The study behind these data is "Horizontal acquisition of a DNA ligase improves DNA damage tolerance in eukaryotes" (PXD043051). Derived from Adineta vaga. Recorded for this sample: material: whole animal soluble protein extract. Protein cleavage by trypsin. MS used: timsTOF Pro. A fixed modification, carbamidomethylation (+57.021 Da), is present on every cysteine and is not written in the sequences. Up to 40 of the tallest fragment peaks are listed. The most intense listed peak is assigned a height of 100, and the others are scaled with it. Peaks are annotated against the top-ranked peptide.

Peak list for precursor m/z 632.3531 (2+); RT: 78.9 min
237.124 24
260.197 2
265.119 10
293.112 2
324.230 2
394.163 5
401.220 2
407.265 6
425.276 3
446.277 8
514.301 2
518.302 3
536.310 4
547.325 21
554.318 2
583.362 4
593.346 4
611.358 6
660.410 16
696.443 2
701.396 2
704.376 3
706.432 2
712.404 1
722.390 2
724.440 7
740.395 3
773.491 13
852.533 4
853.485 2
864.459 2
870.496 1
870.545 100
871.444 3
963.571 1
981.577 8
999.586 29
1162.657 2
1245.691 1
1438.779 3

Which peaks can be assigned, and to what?
mz,ion
260.20,y2
446.28,y3
547.33,y4
660.41,y5
773.49,y6
870.55,y7
999.59,y8
1162.66,y9
265.12,b2
394.16,b3
852.53,y7-H2O
981.58,y8-H2O
237.12,a2
293.11,internal YE
324.23,internal PLL
401.22,internal LTW
425.28,internal PLLT
514.30,internal LLTW
611.36,internal PLLTW
724.44,internal PLLTWL

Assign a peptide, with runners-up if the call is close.
TYEPLLTWLK
Est. probability: 99%

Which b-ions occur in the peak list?
b2 and b3.

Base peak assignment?
The signal at m/z 870.545 is annotated y7: the last 7 residues (PLLTWLK), charge 1+.

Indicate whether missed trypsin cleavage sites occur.
No missed cleavages.

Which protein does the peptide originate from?
Histidine kinase/HSP90-like ATPase domain-containing protein (EDS130_LOCUS9389, A0A813Z1U4, Adineta ricciae), residues 629 to 638 (not unique: other genes encoding it, 1).